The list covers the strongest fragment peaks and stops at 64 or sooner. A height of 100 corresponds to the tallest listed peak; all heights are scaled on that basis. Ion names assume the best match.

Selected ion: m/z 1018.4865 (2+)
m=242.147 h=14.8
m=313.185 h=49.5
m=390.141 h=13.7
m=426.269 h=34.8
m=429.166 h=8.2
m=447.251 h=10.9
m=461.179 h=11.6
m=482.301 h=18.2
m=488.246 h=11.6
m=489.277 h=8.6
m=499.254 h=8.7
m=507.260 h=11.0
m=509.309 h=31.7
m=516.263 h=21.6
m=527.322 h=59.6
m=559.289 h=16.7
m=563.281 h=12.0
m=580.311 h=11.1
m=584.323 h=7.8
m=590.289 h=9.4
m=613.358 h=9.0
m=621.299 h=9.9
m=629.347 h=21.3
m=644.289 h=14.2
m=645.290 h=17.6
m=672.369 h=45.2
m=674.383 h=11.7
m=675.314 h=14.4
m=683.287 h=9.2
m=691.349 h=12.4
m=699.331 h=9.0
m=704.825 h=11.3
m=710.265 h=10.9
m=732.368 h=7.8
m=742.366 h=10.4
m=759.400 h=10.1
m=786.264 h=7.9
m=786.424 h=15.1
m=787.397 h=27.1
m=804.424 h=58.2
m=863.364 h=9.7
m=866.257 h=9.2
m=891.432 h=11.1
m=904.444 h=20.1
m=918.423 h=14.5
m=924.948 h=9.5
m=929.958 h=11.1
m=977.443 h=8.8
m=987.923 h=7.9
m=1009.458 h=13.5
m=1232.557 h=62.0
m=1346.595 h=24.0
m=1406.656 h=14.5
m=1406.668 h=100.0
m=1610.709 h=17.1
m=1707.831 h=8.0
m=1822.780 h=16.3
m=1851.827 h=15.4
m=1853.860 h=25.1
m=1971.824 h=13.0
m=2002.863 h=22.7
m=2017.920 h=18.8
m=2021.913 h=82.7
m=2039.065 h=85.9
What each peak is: y8 = 891.43 | y12 = 1346.60 | y14 +TY = 1610.71 | y16 +QL = 1851.83 | b3 +AIQ = 313.19 | b4 +L = 426.27 | b5 +T = 527.32 | b7 +YN = 804.42 | b11 = 1232.56 | b5-H2O = 509.31 | b6-H2O = 672.37 | b7-H2O = 786.42 | b7-NH3 = 787.40 | int. PDESSK = 644.29
Top candidate: AIQLTYNPDESSKPNMID (prob. 90%)
Modifications: none; Molecular formula: C87H138N22O32S; Monoisotopic mass: 2034.9568 Da; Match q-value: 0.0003; Protein: Fibrinogen gamma chain (FGG, P02679)

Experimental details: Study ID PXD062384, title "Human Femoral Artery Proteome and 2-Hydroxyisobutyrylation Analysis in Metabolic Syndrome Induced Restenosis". Organism(s): Homo sapiens. Digest: trypsin. Instrument | timsTOF Pro. The peak lists were processed by MaxQuant, which moves fragments of known charge to their 1+ m/z.